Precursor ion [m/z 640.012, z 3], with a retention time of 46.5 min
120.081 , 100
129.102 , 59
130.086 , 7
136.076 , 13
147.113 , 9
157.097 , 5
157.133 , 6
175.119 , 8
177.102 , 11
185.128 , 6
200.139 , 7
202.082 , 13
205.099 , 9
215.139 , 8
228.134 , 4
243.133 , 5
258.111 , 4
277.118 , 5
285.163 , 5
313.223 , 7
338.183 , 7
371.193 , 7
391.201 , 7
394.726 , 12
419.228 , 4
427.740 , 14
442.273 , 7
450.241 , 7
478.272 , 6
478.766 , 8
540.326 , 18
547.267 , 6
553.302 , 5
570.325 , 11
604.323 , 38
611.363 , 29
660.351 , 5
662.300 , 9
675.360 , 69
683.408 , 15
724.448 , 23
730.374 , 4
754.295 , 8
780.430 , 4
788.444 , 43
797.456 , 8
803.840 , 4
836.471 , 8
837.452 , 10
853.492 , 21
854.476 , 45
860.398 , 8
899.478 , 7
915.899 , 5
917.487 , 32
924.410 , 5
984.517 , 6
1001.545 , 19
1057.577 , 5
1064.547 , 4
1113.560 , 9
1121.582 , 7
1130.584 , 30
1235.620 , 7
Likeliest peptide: KALEQLNGFELAGRPM(+15.99)K (confident, 99%)
Formula: C84H140N24O25S
Intensity explained: 86%
Bond coverage: 12 of 16
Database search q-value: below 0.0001
Protein match: RNA-binding protein 39 (RBM39, Q14498)
Location: 306-322
Residues the ladder does not order: K1-A2, E4-Q5, G13-R14, P15-M16
Assigned peaks: {"imm(F)": 120.08, "y6": 675.36, "y1-18": 129.10, "b8": 854.48, "y7": 788.44, "y5": 604.32, "y8": 917.49, "b10": 1130.58, "y6-64": 611.36, "y7-64": 724.45, "y8-64": 853.49, "b9": 1001.55, "y5-64": 540.33, "b6": 683.41, "b8^2": 427.74, "y7^2": 394.73, "b5": 570.33, "int. GF-28": 177.10, "b8-17": 837.45, "y1": 147.11, "b10-17": 1113.56, "int. GF": 205.10, "b7": 797.46, "int. LE-28": 215.14, "b3": 313.22, "y8-18": 899.48, "y11": 1235.62, "y10": 1121.58, "y3": 391.20, "y6^2": 338.18, "b2": 200.14, "y8-18^2": 450.24, "y1-17": 130.09, "int. LEQ": 371.19, "b9-17": 984.52, "int. AL-28": 157.13, "int. AL": 185.13, "y10-64": 1057.58, "b5-17": 553.30, "int. FE": 277.12, "int. LE": 243.13, "y9": 1064.55, "b8-17^2": 419.23, "int. LN": 228.13, "int. EQ": 258.11, "y13-17^2": 730.37, "b7-17": 780.43}

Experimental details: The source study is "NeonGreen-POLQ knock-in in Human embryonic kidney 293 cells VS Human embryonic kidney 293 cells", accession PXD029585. Sampled organism(s): Homo sapiens. Sample details: strain: HEK-293T; material: nuclear extract; extract: mNeonGreen-Trap immunoprecipitation. Proteins were proteolysed with trypsin. Run on Orbitrap Exploris 480, fragmented with HCD.